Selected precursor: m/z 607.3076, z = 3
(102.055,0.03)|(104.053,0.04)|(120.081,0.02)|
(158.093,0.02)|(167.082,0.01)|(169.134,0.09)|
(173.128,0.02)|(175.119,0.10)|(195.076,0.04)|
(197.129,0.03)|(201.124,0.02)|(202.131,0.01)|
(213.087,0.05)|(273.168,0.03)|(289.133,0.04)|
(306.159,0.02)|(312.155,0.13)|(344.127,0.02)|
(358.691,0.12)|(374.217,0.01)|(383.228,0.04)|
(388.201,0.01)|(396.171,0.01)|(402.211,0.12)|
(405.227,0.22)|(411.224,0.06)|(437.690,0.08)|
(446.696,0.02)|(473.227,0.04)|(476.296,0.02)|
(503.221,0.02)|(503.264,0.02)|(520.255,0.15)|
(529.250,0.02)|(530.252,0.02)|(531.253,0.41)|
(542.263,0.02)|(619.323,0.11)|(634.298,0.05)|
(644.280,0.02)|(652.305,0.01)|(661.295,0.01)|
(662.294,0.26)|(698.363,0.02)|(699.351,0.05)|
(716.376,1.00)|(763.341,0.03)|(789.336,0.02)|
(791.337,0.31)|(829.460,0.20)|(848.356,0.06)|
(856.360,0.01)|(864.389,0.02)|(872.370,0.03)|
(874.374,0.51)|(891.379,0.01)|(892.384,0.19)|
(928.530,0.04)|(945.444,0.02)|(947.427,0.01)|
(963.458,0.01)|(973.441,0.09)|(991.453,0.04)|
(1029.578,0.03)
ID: (itraq4)-GAEEMETVIPVDVMR, probability 99%
Calculated mass: 1818.8978 Da; Precursor mass error: +1.8 ppm; Matched intensity: 88%; Bond coverage: 14 of 14; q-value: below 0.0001; Protein match: Parkinson disease protein 7 homolog (Park7, Q99LX0); Location: 13-27; Species: Mus musculus
Peak annotations: {"E immonium": 102.055, "M immonium": 104.053, "y1-NH3": 158.093, "int. PV-CO": 169.134, "int. TV-CO": 173.128, "y1": 175.119, "int. PV": 197.129, "int. TV": 201.124, "b1": 202.131, "b2": 273.168, "y2-NH3": 289.133, "y2": 306.159, "int. PVD": 312.155, "y6++": 358.691, "a3": 374.217, "y3-NH3": 388.201, "b3": 402.211, "y3": 405.227, "int. PVDV": 411.224, "y4": 520.255, "b4": 531.253, "int. PVDVM": 542.263, "y5": 619.323, "a5": 634.298, "b5-H2O": 644.280, "b5": 662.294, "y6-H2O": 698.363, "y6-NH3": 699.351, "y6": 716.376, "a6": 763.341, "b6": 791.337, "y7": 829.460, "a7": 864.389, "b7-H2O": 874.374, "b7": 892.384, "y8": 928.530, "a8": 963.458, "b8-H2O": 973.441, "b8": 991.453, "y9": 1029.578}

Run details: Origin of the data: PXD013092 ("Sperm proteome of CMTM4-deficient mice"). Material from Mus musculus was analysed. Experimental condition: material: sperm; itraq mix: Cmtm4 knockout and wild type. For digestion, trypsin was used. Spectrometer: Q Exactive.